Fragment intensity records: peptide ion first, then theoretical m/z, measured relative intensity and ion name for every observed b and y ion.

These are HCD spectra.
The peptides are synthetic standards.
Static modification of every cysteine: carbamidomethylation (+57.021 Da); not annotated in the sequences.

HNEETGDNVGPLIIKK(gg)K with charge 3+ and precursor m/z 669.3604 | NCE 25
[147.113, 900] [y1]; [252.109, 2300] [b2]; [372.261, 500] [y5++];
[381.152, 400] [b3]; [389.251, 1400] [y2]; [449.170, 1700] [b8++];
[477.329, 8101] [y7++]; [498.704, 1899] [b9++]; [505.840, 10000] [y8++];
[510.194, 1100] [b4]; [517.346, 2200] [y3]; [527.215, 2200] [b10++];
[555.374, 1600] [y9++]; [575.742, 1400] [b11++]; [611.242, 1300] [b5];
[612.395, 2300] [y10++]; [630.430, 4700] [y4]; [668.263, 900] [b6];
[688.826, 700] [b13++]; [698.420, 800] [y12++]; [743.514, 3201] [y5];
[748.943, 1600] [y13++]; [783.290, 3501] [b7]; [813.465, 1600] [y14++];
[856.598, 900] [y6]; [877.986, 5400] [y15++]; [897.333, 9302] [b8];
[930.484, 700] [b16++]; [935.007, 7998] [y16++]; [953.651, 6099] [y7];
[996.402, 4900] [b9]; [1010.672, 8501] [y8]; [1053.423, 6099] [b10];
[1263.560, 1100] [b12]

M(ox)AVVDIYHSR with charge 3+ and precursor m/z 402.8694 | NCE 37
[175.119, 4199] [y1]; [200.109, 3101] [y3++]; [219.080, 1500] [b2];
[262.151, 6099] [y2]; [281.640, 1700] [y4++]; [318.148, 1300] [b3];
[338.182, 800] [y5++]; [395.696, 900] [y6++]; [399.210, 10000] [y3];
[445.230, 300] [y7++]; [562.273, 8901] [y4]; [675.357, 4099] [y5];
[790.384, 4500] [y6]; [889.453, 1000] [y7]

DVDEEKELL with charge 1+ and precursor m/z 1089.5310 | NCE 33
[132.102, 200] [y1]; [215.103, 2900] [b2]; [245.186, 200] [y2];
[330.130, 5298] [b3]; [374.229, 200] [y3]; [459.172, 5000] [b4];
[502.324, 3701] [y4]; [588.215, 3799] [b5]; [631.366, 800] [y5];
[716.310, 1300] [b6]; [760.409, 300] [y6]; [845.352, 10000] [b7];
[875.436, 200] [y7]; [958.436, 3101] [b8]; [974.504, 100] [y8]

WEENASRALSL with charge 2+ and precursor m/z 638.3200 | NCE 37
[132.102, 1200] [y1]; [219.134, 2400] [y2]; [316.129, 2400] [b2];
[437.196, 200] [b7++]; [445.172, 400] [b3]; [472.715, 200] [b8++];
[559.356, 600] [y5]; [646.388, 2600] [y6]; [717.425, 2600] [y7];
[831.468, 5000] [y8]; [873.385, 600] [b7]; [944.422, 700] [b8];
[960.511, 10000] [y9]; [1057.506, 400] [b9]; [1089.553, 5801] [y10];
[1144.538, 500] [b10]